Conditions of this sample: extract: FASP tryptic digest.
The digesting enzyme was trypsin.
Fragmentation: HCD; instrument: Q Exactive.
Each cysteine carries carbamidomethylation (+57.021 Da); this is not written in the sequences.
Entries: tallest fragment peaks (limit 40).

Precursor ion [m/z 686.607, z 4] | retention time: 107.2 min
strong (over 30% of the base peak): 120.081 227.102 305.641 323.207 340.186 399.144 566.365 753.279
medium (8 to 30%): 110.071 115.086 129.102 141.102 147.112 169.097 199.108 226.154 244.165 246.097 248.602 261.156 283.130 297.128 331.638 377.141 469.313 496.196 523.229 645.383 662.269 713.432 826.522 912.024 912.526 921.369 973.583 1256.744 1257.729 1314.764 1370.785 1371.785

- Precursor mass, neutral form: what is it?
  2742.399 Da; that is (m/z − 1.00728) times 4.

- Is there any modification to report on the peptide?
  The answer is no.

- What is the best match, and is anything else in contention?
  HTCPPCPAPELLGGPSVFLFPPKPK (prob. 99%)

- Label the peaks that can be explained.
  immonium H 110.071
immonium F 120.081
y1-H2O 129.102
int. PA-CO 141.102
y1 147.112
int. PA 169.097
int. PE-CO 199.108
y2-H2O 226.154
int. PE 227.102
y2 244.165
b4²⁺ 248.602
b5²⁺ 297.128
int. PPK 323.207
int. PEL 340.186
b6²⁺ 377.141
b3 399.144
y4 469.313
b4 496.196
int. PPCPA 523.229
y5 566.365
y6 713.432
b6 753.279
y7 826.522
y17²⁺ 912.024
y17²⁺ isotope 912.526
b8 921.369
y8 973.583
y11 1256.744
y13 1370.785
y13 isotope 1371.785